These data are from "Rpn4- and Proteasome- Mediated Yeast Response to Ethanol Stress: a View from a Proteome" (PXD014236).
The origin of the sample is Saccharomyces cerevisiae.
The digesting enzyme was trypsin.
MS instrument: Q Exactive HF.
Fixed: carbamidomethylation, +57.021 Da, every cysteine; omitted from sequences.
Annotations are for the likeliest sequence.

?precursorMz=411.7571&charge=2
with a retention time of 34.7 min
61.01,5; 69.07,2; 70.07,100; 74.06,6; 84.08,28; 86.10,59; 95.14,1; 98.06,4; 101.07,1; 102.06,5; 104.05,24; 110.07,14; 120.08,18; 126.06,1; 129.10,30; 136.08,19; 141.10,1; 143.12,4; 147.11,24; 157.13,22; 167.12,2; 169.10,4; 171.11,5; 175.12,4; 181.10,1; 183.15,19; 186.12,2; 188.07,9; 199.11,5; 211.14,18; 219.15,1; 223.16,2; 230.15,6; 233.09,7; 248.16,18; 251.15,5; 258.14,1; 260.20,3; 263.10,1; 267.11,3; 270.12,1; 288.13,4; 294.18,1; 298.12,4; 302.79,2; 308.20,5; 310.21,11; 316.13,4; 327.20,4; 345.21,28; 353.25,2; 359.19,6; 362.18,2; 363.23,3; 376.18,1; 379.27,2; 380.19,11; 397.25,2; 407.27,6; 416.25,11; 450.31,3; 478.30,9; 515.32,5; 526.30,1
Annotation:
y(1) +K: 147.11
y(2) +T: 248.16
y(3) +P: 345.21
y(4) +A: 416.25
y(5) +V: 515.32
y(7)++ +PL: 363.23
b(3) +PPL: 308.20
b(4) +V: 407.27
b(5) +A: 478.30
y(1)-H2O: 129.10
y(2)-H2O: 230.15
y(3)-H2O: 327.20
a(2): 167.12
a(4): 379.27
a(5): 450.31
internal-AP-CO: 141.10
internal-VA-CO: 143.12
internal-AP: 169.10
internal-VA: 171.11
internal-PT-H2O: 181.10
internal-PL-CO: 183.15
internal-PT: 199.11
internal-PL: 211.14
internal-PLV: 310.21
imm. P: 70.07
imm. T: 74.06
imm. K-NH3: 84.08
imm. L/I: 86.10
Ranked matches:
- PPLVAPTK | very high
Error: -1.8 ppm
Intensity explained: 68%
Cleavages seen: 6 of 7
From protein: Glycine--tRNA ligase 1, mitochondrial (GRS1, P38088)
Position in protein: 563-570
Neutral mass: 821.500 Da
Residues the ladder does not order: P2-L3